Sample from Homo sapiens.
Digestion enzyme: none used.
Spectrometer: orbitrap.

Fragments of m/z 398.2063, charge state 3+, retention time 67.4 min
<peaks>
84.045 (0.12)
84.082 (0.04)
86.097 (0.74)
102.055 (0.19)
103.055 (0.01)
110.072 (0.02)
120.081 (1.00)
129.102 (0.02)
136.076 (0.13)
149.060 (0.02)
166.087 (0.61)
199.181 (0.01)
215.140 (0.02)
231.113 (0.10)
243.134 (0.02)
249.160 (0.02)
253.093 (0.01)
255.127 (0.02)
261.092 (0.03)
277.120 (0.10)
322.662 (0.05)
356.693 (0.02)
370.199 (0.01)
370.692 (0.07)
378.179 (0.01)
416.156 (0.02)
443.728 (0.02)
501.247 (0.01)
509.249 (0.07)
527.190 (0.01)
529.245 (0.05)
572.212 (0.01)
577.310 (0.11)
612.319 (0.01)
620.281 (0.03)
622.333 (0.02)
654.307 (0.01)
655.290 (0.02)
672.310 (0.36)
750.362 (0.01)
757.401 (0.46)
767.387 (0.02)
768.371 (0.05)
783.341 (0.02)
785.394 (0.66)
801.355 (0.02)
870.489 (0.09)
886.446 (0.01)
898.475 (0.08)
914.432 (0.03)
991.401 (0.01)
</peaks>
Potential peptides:
1. KQHDYIIEF - 99%
Elemental formula: C56H81N13O16
Monoisotopic mass: 1191.5924 Da
Precursor mass error: +3.9 ppm
Bonds covered: 5 of 8
Protein's organism: Homo sapiens
Observed mass: 1191.597 Da
Residues the ladder does not order: K1-D4
Identified fragments: 166.087 is y1 | 509.249 is b4 | 255.127 is b4^2 | 672.310 is b5 | 785.394 is b6 | 898.475 is b7 | 277.120 is y2-H2O | 654.307 is b5-H2O | 655.290 is b5-NH3 | 767.387 is b6-H2O | 768.371 is b6-NH3 | 757.401 is a6 | 870.489 is a7 | 215.140 is internal IE-CO | 243.134 is internal IE | 253.093 is internal HD | 416.156 is internal HDY | 84.045 is imm. E-H2O | 84.082 is imm. K-NH3 | 86.097 is imm. L/I | 102.055 is imm. E | 110.072 is imm. H | 120.081 is imm. F | 136.076 is imm. Y